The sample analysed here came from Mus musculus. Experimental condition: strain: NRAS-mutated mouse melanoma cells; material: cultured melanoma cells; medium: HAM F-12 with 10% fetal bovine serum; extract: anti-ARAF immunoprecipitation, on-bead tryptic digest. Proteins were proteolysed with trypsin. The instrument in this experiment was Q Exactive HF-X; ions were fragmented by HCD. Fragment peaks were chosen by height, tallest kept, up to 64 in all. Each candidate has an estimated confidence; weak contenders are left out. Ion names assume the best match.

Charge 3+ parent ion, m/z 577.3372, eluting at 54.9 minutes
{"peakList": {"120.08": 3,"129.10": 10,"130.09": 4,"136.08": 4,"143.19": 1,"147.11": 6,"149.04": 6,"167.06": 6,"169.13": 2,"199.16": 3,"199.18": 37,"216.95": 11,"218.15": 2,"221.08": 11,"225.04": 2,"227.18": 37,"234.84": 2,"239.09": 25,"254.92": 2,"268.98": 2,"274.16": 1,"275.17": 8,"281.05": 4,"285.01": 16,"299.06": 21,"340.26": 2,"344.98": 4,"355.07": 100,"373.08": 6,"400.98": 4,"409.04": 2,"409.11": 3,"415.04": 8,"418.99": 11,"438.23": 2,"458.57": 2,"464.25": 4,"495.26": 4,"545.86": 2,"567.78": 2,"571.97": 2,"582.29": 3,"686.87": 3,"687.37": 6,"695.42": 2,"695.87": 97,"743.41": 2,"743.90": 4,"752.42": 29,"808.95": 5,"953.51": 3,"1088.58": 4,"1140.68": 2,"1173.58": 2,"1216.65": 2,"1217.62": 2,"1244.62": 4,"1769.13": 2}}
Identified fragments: [(147.11, "y1"), (218.15, "y2"), (275.17, "y3"), (438.23, "y4"), (495.26, "y5"), (582.29, "y6"), (695.87, "y13++"), (464.25, "y13+++"), (752.42, "y14++"), (808.95, "y15++"), (227.18, "b2"), (340.26, "b3"), (129.10, "y1-H2O"), (130.09, "y1-NH3"), (686.87, "y13-H2O++"), (687.37, "y13-NH3++"), (743.41, "y14-H2O++"), (743.90, "y14-NH3++"), (199.18, "a2"), (695.42, "internal-PVRTIQ"), (136.08, "imm(Y)")]
Suggested sequence: LLIPVRTIQNSGYGAK
Confidence: 99%
Calculated mass: 1728.9887 Da | Error: +0.6 ppm | Share of listed intensity explained: 49% | Bonds covered: 9 of 15 | Species: Mus musculus | Neutral mass: 1728.990 Da